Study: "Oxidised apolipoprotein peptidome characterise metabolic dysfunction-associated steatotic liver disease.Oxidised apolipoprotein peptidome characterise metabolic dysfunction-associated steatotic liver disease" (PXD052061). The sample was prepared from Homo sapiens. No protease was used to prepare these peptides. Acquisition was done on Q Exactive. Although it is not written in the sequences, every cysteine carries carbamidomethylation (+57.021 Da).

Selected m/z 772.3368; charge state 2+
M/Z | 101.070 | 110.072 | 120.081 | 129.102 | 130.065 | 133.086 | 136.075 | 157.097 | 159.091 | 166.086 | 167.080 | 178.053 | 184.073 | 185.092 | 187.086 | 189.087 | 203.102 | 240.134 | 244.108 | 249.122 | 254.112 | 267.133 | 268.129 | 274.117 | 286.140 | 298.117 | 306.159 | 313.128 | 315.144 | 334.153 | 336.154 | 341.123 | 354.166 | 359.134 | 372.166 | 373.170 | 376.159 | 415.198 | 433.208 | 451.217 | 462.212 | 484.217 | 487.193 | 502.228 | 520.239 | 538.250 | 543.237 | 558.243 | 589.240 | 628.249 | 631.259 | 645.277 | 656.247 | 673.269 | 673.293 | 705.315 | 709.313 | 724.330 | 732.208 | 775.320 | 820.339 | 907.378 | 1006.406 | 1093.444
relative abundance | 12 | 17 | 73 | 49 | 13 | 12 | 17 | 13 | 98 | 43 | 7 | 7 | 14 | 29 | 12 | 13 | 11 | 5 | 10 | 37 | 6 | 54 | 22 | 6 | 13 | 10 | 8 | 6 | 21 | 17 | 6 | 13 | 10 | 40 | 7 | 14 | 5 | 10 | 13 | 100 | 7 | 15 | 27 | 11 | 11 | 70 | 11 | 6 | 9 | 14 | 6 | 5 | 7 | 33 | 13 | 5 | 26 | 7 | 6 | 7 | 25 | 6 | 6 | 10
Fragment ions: 166.086 [y1 +F], 267.133 [y2 +T], 354.166 [y3 +S], 451.217 [y4 +P], 538.250 [y5 +S], 724.330 [y6 +W], 359.134 [b3 +DGW], 487.193 [b4 +Q], 673.269 [b5 +W], 820.339 [b6 +F], 1093.444 [b8 +WS], 249.122 [y2-18], 336.154 [y3-18], 433.208 [y4-18], 520.239 [y5-18], 341.123 [b3-18], 656.247 [b5-17], 645.277 [a5], 157.097 [int. SP-28], 167.080 [int. SP-18], 185.092 [int. SP], 189.087 [int. ST], 244.108 [int. GW], 268.129 [int. PST-18], 274.117 [int. WS], 286.140 [int. PST], 306.159 [int. WF-28], 315.144 [int. WQ], 334.153 [int. WF], 372.166 [int. GWQ], 373.170 [int. SPST], 462.212 [int. QWF], 558.243 [int. GWQW], 101.070 [Imm-Q], 120.081 [Imm-F], 159.091 [Imm-W]
Putative IDs:
* DGWQWFWSPSTF: 99%
Mods: none
Precursor error: +1.4 ppm
Share of listed intensity explained: 73%
Order not fixed by the main ion series: D1-W3